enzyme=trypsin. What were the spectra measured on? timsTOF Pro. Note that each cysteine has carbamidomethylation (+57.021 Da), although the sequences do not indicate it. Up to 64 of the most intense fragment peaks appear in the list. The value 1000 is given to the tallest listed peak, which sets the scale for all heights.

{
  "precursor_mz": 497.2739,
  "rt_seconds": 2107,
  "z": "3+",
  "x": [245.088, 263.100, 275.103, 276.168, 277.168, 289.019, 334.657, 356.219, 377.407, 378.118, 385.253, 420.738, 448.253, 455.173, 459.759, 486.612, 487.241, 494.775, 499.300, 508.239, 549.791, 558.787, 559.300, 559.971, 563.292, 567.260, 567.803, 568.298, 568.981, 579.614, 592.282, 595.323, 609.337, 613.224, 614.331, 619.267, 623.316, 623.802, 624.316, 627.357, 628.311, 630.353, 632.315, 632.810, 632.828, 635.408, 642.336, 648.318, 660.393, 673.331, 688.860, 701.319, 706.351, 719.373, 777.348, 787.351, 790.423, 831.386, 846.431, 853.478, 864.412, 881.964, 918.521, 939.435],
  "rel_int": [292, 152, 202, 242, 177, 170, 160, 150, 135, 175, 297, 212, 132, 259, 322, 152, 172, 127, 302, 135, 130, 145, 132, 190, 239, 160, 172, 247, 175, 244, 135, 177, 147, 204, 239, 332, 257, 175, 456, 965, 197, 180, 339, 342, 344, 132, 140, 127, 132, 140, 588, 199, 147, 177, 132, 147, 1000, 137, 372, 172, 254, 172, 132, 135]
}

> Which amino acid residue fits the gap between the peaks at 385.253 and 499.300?
The interval measures 114.047 and matches asparagine (N), residue mass 114.043.

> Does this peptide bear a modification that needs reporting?
No, nothing to report.

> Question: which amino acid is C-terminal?
R = arginine.

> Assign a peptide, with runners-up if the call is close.
LLEESKYQNLPR, 99%

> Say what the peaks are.
385.253 y3; 499.300 y4; 627.357 y5; 790.423 y6; 918.521 y7; 459.759 y7 2+; 567.803 y9 2+; 632.315 y10 2+; 688.860 y11 2+; 356.219 b3; 558.787 y9-H2O 2+; 623.316 y10-H2O 2+; 623.802 y10-NH3 2+; 846.431 b7-NH3; 508.239 internal ESKY

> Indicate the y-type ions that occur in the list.
y3, y4, y5, y6, y7, y9, y10 and y11.

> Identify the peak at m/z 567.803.
m/z 567.803: y9 2+, the last 9 residues (ESKYQNLPR), charge 2+.

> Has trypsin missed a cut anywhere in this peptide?
After K6; 1 in total.